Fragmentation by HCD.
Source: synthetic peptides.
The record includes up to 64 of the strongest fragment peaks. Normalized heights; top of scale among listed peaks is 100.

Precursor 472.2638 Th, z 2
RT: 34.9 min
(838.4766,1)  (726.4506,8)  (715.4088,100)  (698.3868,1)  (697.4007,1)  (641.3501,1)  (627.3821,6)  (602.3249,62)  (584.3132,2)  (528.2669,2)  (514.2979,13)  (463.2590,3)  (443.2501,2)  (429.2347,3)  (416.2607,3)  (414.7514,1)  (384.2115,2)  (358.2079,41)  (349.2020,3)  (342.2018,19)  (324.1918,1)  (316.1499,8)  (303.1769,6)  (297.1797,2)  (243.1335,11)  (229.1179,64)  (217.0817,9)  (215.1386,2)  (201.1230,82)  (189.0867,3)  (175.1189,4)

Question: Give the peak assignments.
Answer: y1 (175.12); y2 (303.18); y3 (416.26); y5 (602.32); y6 (715.41); y6²⁺ (358.21); y7²⁺ (414.75); b2 (229.12); b3 (342.20); b5 (528.27); b6 (641.35); y5-H2O (584.31); y6-H2O (697.40); y6-NH3 (698.39); y6-H2O²⁺ (349.20); b3-H2O (324.19); a2 (201.12); precursor-H2O²⁺ (463.26); internal LE-CO (215.14); internal LE (243.13)

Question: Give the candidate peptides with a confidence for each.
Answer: DILEGIQR
Estimated confidence: 0.99

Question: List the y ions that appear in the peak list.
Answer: y1, y2, y3, y5, y6 and y7.